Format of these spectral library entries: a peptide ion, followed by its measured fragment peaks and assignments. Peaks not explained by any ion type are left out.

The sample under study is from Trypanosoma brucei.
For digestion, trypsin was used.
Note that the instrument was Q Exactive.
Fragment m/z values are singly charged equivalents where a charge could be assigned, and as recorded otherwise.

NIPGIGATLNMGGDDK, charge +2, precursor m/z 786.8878
127.087 4 int. PG-CO
129.103 17 y1-H2O
130.087 7 y1-NH3
143.118 2 int. GI-CO
147.113 10 y1
155.082 33 int. PG
171.113 3 int. GI
197.129 2 int. TL-H2O
200.139 55 a2
215.139 4 int. TL
228.134 10 b2
262.139 7 y2
268.165 13 int. IPG
297.192 4 a3
325.187 8 b3
491.209 4 y5
622.250 10 y6
664.320 3 y14-H2O^2
706.389 3 b8-H2O
707.373 3 b8-NH3
736.291 13 y7
950.431 17 y9
1021.456 10 y10
1078.486 52 y11
1191.567 3 y12
1345.640 100 y14
Conf.: 99%

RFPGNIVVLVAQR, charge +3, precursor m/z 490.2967
101.072 6 immonium Q
120.081 42 immonium F
158.093 5 y1-NH3
175.119 29 y1
185.165 18 int. IV-CO
213.160 14 int. IV
269.123 4 int. PGN
303.176 10 y2
357.187 7 y3-NH3
374.216 30 y3
392.727 6 b7^2
458.252 4 b4
473.284 62 y4
544.302 6 a5
572.295 100 b5
586.370 69 y5
648.373 17 y12-NH3^2
657.385 46 a6
685.378 9 b6
685.428 99 y6
756.452 13 a7
784.445 44 b7
855.519 9 a8
883.519 22 b8
Conf.: 99%

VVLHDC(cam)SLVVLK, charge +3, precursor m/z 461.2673
110.072 100 immonium H
129.103 86 y1-H2O
130.087 30 y1-NH3
147.113 68 y1
171.149 68 a2
199.145 17 b2
260.197 38 y2
350.218 11 int. VLH
359.265 11 y3
924.457 22 b8
933.508 39 y8
1070.570 64 y9
1183.645 44 y10
Conf.: 99%

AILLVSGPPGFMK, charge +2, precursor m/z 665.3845
120.081 76 immonium F
129.102 15 y1-H2O
147.113 17 y1
155.081 6 int. GP
157.134 46 a2
185.129 74 b2
185.165 7 int. LV-CO
199.181 21 int. IL-CO
213.160 4 int. LV
227.176 25 int. IL
298.213 100 b3
326.244 4 int. LLV
411.296 19 b4
579.298 5 y5
676.350 57 y6
733.369 47 y7
820.403 98 y8
919.467 38 y9
1032.546 26 y10
Conf.: 99%

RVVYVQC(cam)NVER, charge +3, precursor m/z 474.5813
101.072 23 immonium Q
102.055 5 immonium E
112.087 3 immonium R-NH3
133.043 7 immonium C(cam)
136.076 100 immonium Y
158.093 3 y1-NH3
175.119 27 y1
235.144 9 int. VY-CO
263.140 3 int. VY
304.161 9 y2
327.251 4 a3
355.245 22 b3
403.231 8 y3
490.314 20 a4
517.273 17 y4
518.311 80 b4
589.382 20 a5
617.381 31 b5
660.279 4 y5-NH3
677.304 44 y5
787.348 6 y6-H2O
788.334 21 y6-NH3
805.362 17 y6
Conf.: 99%

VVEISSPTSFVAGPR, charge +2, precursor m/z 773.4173
102.054 2 immonium E
120.079 4 immonium F
171.147 36 a2
175.117 4 y1
199.144 45 b2
201.124 4 int. IS
215.139 13 int. EI-CO
225.123 3 int. EI-H2O
229.118 9 int. VE
243.133 5 int. EI
300.190 1 a3
328.188 57 b3
342.204 3 int. VEI
400.230 5 y4
413.276 3 a4
441.270 4 b4
499.303 4 y5
646.369 4 y6
733.399 7 y7
834.450 5 y8
914.481 2 y9-NH3
931.501 93 y9
1000.524 4 y10-H2O
1018.533 45 y10
1087.554 4 y11-H2O
1105.567 100 y11
1218.651 24 y12
1329.681 3 y13-H2O
1347.695 20 y13
Conf.: 99%